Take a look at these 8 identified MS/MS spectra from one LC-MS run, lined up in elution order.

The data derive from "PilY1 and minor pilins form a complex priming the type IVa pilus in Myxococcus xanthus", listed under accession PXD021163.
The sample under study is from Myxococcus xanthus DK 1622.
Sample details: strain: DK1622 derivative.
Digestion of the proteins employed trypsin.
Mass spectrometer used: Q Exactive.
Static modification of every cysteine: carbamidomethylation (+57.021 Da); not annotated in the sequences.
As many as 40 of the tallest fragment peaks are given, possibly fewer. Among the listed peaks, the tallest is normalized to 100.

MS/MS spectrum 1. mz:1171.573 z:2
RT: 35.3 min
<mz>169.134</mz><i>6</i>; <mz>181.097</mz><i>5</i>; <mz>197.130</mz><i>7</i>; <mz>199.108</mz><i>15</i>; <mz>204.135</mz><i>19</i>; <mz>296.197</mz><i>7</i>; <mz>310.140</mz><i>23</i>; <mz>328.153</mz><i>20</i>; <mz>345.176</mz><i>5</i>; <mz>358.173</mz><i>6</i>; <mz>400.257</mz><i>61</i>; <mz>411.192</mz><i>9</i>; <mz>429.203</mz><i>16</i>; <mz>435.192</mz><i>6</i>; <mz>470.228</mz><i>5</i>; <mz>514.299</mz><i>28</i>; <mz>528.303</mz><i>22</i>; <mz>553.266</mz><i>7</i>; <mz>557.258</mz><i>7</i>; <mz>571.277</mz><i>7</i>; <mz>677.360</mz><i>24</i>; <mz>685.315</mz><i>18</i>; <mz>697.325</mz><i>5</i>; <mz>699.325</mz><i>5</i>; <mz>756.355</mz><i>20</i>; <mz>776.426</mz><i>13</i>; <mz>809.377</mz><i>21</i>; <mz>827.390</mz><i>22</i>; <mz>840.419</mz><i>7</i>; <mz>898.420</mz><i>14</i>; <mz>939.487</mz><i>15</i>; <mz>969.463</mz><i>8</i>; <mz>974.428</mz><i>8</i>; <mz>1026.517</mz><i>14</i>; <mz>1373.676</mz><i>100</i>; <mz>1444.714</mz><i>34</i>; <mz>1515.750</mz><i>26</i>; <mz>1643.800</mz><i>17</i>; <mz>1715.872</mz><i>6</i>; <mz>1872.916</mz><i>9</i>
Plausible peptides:
* AAPTETGAQAAPSYSYVYNPVGK, probability 0.99
Backbone bonds with an ion: 13 of 22 | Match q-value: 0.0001 | Residues whose order the peaks leave open: A1-E5, G7-A8, P12-Y14, P20-V21, G22-K23
Ions assigned: 169.134 [internal PV-CO]; 181.097 [internal PT-H2O]; 197.130 [internal PV]; 199.108 [internal PT]; 204.135 [y2]; 310.140 [internal PTE-H2O]; 328.153 [internal PTE]; 358.173 [internal TGAQ]; 400.257 [y4]; 470.228 [b5]; 514.299 [y5]; 553.266 [b6-H2O]; 557.258 [internal PTETGA]; 571.277 [b6]; 677.360 [y6]; 697.325 [internal PSYSYV]; 699.325 [b8]; 776.426 [y7]; 809.377 [b9-H2O]; 827.390 [b9]; 898.420 [b10]; 939.487 [y8]; 969.463 [b11]; 1026.517 [y9]; 1373.676 [y12]; 1444.714 [y13]; 1515.750 [y14]; 1643.800 [y15]; 1872.916 [y18]

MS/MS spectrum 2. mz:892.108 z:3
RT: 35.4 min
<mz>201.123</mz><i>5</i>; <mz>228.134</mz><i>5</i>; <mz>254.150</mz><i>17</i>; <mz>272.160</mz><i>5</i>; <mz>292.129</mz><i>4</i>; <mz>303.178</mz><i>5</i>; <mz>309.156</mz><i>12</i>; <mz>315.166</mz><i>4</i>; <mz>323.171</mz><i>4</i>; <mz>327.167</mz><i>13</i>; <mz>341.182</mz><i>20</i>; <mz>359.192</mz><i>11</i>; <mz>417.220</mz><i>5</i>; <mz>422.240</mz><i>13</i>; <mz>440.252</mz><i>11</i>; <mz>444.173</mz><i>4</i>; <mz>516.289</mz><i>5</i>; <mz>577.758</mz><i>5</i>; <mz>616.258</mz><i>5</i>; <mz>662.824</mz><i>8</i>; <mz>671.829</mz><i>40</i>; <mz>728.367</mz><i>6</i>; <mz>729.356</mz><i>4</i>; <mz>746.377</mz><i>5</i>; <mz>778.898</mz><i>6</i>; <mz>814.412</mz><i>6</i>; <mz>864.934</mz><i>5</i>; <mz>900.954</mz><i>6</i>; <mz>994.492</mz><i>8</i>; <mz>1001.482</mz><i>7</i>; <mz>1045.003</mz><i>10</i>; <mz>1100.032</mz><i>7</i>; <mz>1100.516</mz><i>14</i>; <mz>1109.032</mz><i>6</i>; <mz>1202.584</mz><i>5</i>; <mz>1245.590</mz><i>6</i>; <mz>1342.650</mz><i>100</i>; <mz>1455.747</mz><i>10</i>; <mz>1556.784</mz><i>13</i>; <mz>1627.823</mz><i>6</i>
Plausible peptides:
* GTLSVQSSDATATLPGGHTFTEVNAGR, probability 0.99
Backbone bonds with an ion: 17 of 26 | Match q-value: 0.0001 | From protein: Bacterial Ig-like domain (Group 1)/fibronectin type III domain protein (MXAN_5837, Q1D049) | Residues whose order the peaks leave open: G1-L3, S8-A10, G16-H18, T19-F20, A25-R27
Ions assigned: 201.123 [internal LS]; 228.134 [internal VQ]; 254.150 [b3-H2O]; 272.160 [b3]; 303.178 [y3]; 315.166 [internal SVQ]; 323.171 [y6++]; 341.182 [b4-H2O]; 359.192 [b4]; 417.220 [y4]; 440.252 [b5-H2O]; 516.289 [y5]; 662.824 [y13-H2O++]; 671.829 [y13++]; 728.367 [y14++]; 729.356 [y7-NH3]; 746.377 [y7]; 778.898 [y15++]; 814.412 [y16++]; 864.934 [y17++]; 994.492 [y9]; 1001.482 [y20++]; 1045.003 [y21++]; 1100.032 [y22-H2O++]; 1100.516 [b12-H2O]; 1109.032 [y22++]; 1245.590 [y12]; 1342.650 [y13]; 1455.747 [y14]; 1556.784 [y15]; 1627.823 [y16]

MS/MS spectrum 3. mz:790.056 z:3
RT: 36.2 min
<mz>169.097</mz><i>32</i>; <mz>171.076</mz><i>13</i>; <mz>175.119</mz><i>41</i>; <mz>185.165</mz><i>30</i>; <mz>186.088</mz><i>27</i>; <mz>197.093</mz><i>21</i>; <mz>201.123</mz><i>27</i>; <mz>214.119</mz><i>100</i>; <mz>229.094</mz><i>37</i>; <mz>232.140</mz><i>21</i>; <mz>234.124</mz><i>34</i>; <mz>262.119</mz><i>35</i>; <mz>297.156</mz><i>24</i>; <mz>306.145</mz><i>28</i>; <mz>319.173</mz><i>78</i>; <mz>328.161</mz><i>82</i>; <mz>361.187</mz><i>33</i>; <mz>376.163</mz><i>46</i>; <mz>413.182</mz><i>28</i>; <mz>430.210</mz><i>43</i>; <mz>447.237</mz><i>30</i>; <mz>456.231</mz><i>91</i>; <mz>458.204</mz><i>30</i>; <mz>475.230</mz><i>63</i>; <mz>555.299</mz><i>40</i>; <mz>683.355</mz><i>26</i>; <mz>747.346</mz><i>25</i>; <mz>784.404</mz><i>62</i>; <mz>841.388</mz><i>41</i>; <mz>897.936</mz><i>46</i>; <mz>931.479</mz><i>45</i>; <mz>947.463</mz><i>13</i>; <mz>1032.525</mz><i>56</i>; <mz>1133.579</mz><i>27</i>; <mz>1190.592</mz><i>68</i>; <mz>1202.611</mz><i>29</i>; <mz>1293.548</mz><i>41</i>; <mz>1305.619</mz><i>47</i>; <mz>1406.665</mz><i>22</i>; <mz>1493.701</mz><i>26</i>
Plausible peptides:
* VNNFVISTSTDGTTFTQVHSGR, probability 0.99
Backbone bonds with an ion: 19 of 21 | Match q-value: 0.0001 | From protein: F5/8 type C domain protein (MXAN_4914, Q1D2Q3) | Residues whose order the peaks leave open: V1-N2, S7-T8
Ions assigned: 175.119 [y1]; 197.093 [b2-NH3]; 201.123 [internal IS]; 214.119 [b2]; 229.094 [internal NN]; 232.140 [y2]; 234.124 [internal NF-CO]; 262.119 [internal NF]; 319.173 [y3]; 328.161 [b3]; 361.187 [internal NFV]; 376.163 [internal NNF]; 447.237 [a4]; 456.231 [y4]; 458.204 [b4-NH3]; 475.230 [b4]; 555.299 [y5]; 683.355 [y6]; 747.346 [y14++]; 784.404 [y7]; 841.388 [y16++]; 897.936 [y17++]; 931.479 [y8]; 947.463 [y18++]; 1032.525 [y9]; 1133.579 [y10]; 1190.592 [y11]; 1305.619 [y12]; 1406.665 [y13]; 1493.701 [y14]

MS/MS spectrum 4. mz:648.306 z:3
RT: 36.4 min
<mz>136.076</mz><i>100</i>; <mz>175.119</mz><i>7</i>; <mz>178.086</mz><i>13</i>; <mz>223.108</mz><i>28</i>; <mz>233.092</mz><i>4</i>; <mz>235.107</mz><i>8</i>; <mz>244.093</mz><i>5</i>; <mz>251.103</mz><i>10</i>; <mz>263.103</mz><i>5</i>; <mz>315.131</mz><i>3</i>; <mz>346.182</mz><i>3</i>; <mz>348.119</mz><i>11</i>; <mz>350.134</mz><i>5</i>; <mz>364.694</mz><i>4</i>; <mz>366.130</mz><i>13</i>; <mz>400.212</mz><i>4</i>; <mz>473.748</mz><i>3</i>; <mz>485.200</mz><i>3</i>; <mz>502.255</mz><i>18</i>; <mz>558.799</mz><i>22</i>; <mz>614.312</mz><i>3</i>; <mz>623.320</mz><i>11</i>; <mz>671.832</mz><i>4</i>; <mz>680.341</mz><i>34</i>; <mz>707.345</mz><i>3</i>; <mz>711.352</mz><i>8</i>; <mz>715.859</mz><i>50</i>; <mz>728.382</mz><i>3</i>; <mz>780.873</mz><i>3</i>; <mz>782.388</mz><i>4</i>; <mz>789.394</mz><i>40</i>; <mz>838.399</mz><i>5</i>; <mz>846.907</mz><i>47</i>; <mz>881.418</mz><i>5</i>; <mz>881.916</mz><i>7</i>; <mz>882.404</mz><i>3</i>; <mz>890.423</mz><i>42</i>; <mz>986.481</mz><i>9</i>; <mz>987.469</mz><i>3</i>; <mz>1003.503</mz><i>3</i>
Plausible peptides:
* YSDFANEIGFAPERGNR, probability 0.99
Backbone bonds with an ion: 13 of 16 | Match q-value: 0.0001 | From protein: Type IV major pilin protein PilA (pilA, Q59589) | Residues whose order the peaks leave open: P12-R14, G15-N16
Ions assigned: 136.076 [imm Y]; 175.119 [y1]; 223.108 [a2]; 233.092 [b2-H2O]; 235.107 [internal DF-CO]; 244.093 [internal NE]; 251.103 [b2]; 263.103 [internal DF]; 315.131 [internal ANE]; 346.182 [y3]; 348.119 [b3-H2O]; 350.134 [internal SDF]; 364.694 [y6++]; 366.130 [b3]; 400.212 [y7++]; 473.748 [y8++]; 502.255 [y9++]; 558.799 [y10++]; 623.320 [y11++]; 671.832 [y12-NH3++]; 680.341 [y12++]; 707.345 [y13-NH3++]; 711.352 [y6-NH3]; 715.859 [y13++]; 728.382 [y6]; 782.388 [y7-NH3]; 789.394 [y14++]; 838.399 [y15-NH3++]; 846.907 [y15++]; 881.418 [y16-H2O++]; 881.916 [y16-NH3++]; 890.423 [y16++]; 986.481 [y9-NH3]; 1003.503 [y9]

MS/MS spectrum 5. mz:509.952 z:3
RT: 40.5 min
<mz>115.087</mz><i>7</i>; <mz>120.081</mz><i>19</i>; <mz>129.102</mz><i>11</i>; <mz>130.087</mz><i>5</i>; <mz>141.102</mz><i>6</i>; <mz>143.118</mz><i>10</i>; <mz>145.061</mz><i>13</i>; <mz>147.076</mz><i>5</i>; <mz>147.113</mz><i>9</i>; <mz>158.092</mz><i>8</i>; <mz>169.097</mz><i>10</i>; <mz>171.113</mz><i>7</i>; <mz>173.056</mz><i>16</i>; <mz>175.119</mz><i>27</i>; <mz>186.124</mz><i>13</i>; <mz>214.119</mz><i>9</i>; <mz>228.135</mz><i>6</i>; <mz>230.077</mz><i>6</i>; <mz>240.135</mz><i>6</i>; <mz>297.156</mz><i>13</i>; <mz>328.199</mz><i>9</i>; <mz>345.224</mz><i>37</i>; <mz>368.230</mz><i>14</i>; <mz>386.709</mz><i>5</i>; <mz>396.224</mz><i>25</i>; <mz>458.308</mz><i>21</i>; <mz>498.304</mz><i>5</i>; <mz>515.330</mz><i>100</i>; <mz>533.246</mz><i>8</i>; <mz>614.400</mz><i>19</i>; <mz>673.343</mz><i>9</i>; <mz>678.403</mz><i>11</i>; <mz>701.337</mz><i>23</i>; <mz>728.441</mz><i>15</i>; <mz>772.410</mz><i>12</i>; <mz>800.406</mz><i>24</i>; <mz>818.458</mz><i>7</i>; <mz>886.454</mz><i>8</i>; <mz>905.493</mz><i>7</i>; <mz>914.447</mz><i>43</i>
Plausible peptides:
* DGGFRPAVNVGLGLR, probability 0.99
Backbone bonds with an ion: 10 of 14 | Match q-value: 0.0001 | From protein: Outer membrane beta-barrel domain-containing protein (MXAN_1329, Q1DCN7) | Residues whose order the peaks leave open: D1-G2, F4-R5, P6-A7, G13-L14
Ions assigned: 120.081 [imm F]; 141.102 [internal PA-CO]; 143.118 [internal AV-CO]; 145.061 [a2]; 158.092 [y1-NH3]; 169.097 [internal PA]; 171.113 [internal AV]; 173.056 [b2]; 175.119 [y1]; 186.124 [internal VN-CO]; 214.119 [internal VN]; 228.135 [internal GLG]; 230.077 [b3]; 328.199 [y3-NH3]; 345.224 [y3]; 458.308 [y4]; 498.304 [y10++]; 515.330 [y5]; 533.246 [b5]; 614.400 [y6]; 673.343 [a7]; 678.403 [y13++]; 701.337 [b7]; 728.441 [y7]; 772.410 [a8]; 800.406 [b8]; 886.454 [a9]; 914.447 [b9]

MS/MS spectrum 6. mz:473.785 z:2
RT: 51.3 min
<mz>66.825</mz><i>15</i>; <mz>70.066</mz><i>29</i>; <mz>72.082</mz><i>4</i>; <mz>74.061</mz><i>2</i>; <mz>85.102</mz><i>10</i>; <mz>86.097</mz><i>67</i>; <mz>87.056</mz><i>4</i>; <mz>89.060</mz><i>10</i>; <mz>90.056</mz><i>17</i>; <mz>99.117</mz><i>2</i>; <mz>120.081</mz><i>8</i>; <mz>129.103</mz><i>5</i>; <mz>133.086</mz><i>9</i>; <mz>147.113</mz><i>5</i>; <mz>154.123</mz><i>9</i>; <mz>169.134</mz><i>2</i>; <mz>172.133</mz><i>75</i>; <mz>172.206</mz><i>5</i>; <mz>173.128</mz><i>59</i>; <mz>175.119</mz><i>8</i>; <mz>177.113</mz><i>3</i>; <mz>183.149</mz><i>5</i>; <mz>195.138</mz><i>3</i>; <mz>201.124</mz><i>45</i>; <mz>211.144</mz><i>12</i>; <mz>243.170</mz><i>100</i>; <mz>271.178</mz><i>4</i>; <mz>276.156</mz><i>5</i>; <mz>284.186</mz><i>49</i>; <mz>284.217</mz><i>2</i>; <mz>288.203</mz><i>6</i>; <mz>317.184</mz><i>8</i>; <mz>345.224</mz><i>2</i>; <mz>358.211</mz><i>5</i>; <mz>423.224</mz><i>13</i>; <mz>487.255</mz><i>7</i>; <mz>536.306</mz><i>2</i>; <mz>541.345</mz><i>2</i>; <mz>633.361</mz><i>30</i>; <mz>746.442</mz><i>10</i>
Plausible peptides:
* SLLPLFEK, probability 0.99
Backbone bonds with an ion: 6 of 7 | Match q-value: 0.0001 | From protein: Medium-chain fatty acid--CoA ligase (alkK, Q1CYM5) | Residues whose order the peaks leave open: S1-L2
Ions assigned: 70.066 [imm P]; 86.097 [imm L/I]; 120.081 [imm F]; 129.103 [y1-H2O]; 147.113 [y1]; 173.128 [a2]; 183.149 [internal LP-CO]; 201.124 [b2]; 211.144 [internal LP]; 276.156 [y2]; 317.184 [y5++]; 358.211 [internal PLF]; 423.224 [y3]; 487.255 [internal PLFE]; 536.306 [y4]; 633.361 [y5]; 746.442 [y6]

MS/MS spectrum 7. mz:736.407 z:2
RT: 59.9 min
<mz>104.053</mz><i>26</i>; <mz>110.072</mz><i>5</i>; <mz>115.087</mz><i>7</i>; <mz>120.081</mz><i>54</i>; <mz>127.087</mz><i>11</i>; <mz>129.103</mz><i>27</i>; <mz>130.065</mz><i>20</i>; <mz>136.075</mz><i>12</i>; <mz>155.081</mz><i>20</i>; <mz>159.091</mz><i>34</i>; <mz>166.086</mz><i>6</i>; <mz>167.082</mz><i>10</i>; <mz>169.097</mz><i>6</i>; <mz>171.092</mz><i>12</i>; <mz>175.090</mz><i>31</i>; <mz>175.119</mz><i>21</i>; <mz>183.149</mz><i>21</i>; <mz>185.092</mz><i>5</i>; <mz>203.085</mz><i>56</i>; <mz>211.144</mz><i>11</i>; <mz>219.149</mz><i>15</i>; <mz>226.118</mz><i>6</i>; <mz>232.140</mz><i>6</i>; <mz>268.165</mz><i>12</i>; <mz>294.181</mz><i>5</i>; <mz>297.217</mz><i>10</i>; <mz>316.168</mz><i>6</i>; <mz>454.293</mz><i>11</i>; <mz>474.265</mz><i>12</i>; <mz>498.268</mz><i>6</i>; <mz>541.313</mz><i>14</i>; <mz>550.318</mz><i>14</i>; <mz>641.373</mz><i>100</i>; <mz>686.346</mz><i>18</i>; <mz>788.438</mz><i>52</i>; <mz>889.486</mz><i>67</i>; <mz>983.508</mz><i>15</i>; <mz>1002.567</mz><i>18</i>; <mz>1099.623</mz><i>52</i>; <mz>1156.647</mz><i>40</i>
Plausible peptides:
* MALGPLTFPAQLGR, probability 0.99
Backbone bonds with an ion: 9 of 13 | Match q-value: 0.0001 | From protein: Lipoprotein (MXAN_1162, Q1DD51) | Residues whose order the peaks leave open: M1-A2, P9-L12
Ions assigned: 104.053 [imm M]; 120.081 [imm F]; 127.087 [internal GP-CO]; 155.081 [internal GP]; 169.097 [internal PA]; 175.090 [a2]; 175.119 [y1]; 183.149 [internal PL-CO]; 203.085 [b2]; 211.144 [internal PL]; 232.140 [y2]; 268.165 [internal LGP]; 316.168 [b3]; 541.313 [y10-H2O++]; 550.318 [y10++]; 641.373 [y6]; 788.438 [y7]; 889.486 [y8]; 1002.567 [y9]; 1099.623 [y10]; 1156.647 [y11]

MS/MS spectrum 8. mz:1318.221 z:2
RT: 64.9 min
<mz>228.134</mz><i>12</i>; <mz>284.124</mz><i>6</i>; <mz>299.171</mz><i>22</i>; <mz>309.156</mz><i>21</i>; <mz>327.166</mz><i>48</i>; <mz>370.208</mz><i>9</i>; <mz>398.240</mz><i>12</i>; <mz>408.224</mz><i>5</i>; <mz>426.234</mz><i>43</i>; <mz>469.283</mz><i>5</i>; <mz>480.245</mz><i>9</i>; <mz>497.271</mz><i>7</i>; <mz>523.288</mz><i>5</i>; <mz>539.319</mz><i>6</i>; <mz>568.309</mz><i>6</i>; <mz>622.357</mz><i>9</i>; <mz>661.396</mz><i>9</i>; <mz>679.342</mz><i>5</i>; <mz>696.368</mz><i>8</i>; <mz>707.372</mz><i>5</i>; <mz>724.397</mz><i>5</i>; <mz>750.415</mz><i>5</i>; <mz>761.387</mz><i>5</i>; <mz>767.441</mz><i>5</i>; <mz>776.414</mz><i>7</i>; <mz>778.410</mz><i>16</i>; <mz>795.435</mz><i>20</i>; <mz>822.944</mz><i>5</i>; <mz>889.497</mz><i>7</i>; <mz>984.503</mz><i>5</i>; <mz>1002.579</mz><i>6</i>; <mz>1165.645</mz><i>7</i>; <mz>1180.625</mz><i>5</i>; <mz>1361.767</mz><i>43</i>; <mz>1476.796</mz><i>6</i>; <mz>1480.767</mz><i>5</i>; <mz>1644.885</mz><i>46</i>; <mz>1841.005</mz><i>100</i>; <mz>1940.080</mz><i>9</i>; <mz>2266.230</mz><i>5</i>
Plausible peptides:
* LNAAPTQVPVPADPVYLLDQTATIK, probability 0.99
Backbone bonds with an ion: 13 of 24 | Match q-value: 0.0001 | From protein: Lipoprotein (MXAN_7039, Q1CWS1) | Residues whose order the peaks leave open: L1-N2, P5-T6, P9-V10, P11-A12, P14-V15, D19-K25
Ions assigned: 228.134 [b2]; 284.124 [internal PAD]; 299.171 [b3]; 309.156 [internal PTQ-H2O]; 327.166 [internal PTQ]; 370.208 [b4]; 426.234 [internal PTQV]; 480.245 [internal PVPAD]; 523.288 [internal PTQVP]; 568.309 [b6]; 622.357 [internal PTQVPV]; 679.342 [b7-NH3]; 696.368 [b7]; 767.441 [a8]; 776.414 [y7]; 778.410 [b8-NH3]; 795.435 [b8]; 822.944 [y15++]; 889.497 [y8]; 1002.579 [y9]; 1165.645 [y10]; 1361.767 [y12]; 1476.796 [y13]; 1644.885 [y15]; 1841.005 [y17]; 1940.080 [y18]; 2266.230 [y21]